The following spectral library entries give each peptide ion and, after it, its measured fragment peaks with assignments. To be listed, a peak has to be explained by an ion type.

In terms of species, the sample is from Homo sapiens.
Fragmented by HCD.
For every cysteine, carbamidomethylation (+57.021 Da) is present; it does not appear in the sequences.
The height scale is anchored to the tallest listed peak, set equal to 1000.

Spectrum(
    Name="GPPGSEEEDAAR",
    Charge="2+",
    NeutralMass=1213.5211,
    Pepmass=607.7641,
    moz=[127.086,155.081,175.119,252.134,309.156,317.192,396.187,432.220,530.730,561.263,579.255,690.303,819.346,906.379,963.398,1042.437,1060.451],
    i=[437,244,52,48,10,143,14,68,100,55,96,78,49,96,193,78,1000],
    annotation=["a2","b2","y1","b3","b4","y3","b5","y4","y10 2+","y5","y11 2+","y6","y7","y8","y9","y10-H2O","y10"]
)
Confidence: 0.99

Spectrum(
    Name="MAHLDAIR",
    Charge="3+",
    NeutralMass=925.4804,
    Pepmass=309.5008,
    moz=[110.072,157.134,158.092,175.119,181.108,185.129,209.103,223.155,229.118,251.150,271.176,288.203,300.154,322.188,340.144,342.212,359.240,362.708,366.177,389.221,398.227,437.215,456.255,457.241,474.267,569.341,570.325,587.351],
    i=[261,37,51,328,171,13,643,59,32,57,52,221,41,96,55,14,677,539,23,23,334,68,46,35,653,37,12,1000],
    annotation=["Imm-H","AI-CO internal","y1-NH3","y1","AH-CO internal","AI internal","AH internal","HL-CO internal","LD internal","HL internal","y2-NH3","y2","LDA internal","AHL internal","b3","y3-NH3","y3","y6 2+","HLD internal","y7-H2O 2+","y7 2+","AHLD internal","y4-H2O","y4-NH3","y4","y5-H2O","y5-NH3","y5"]
)
Confidence: 0.99

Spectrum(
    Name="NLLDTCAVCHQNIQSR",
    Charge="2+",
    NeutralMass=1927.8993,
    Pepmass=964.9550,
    moz=[175.119,200.140,228.134,262.151,341.218,390.208,456.245,503.294,557.297,617.336,686.816,737.338,745.393,785.846,794.851,851.392,882.451,956.449,1042.484,1141.548,1184.532,1212.585,1372.628,1588.700,1701.788],
    i=[169,509,533,138,213,257,64,56,76,287,157,384,344,59,273,396,552,514,1000,447,60,400,304,574,198],
    annotation=["y1","a2","b2","y2","b3","y3","b4","y4","b5","y5","y11 2+","y12 2+","y6","y13-H2O 2+","y13 2+","y14 2+","y7","p-NH3 2+","y8","y9","b10","y10","y11","y13","y14"]
)
Confidence: 0.99

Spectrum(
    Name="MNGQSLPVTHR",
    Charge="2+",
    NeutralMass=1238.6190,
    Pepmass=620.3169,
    moz=[110.072,172.072,175.119,183.113,201.123,229.064,246.090,255.109,273.119,285.102,286.084,300.130,303.112,305.179,413.224,414.145,460.258,512.294,591.335,592.322,609.346,722.431,809.462,937.521,994.541],
    i=[22,18,137,42,98,53,96,20,20,22,21,21,109,20,114,19,15,16,33,56,1000,139,313,57,143],
    annotation=["Imm-H","NG internal","y1","SL-H2O internal","SL internal","b2-NH3","b2","GQS-H2O internal","GQS internal","b3-H2O","b3-NH3","NGQ internal","b3","y5 2+","y3","b4-NH3","y8-H2O 2+","y4","y5-H2O","y5-NH3","y5","y6","y7","y8","y9"]
)
Confidence: 0.99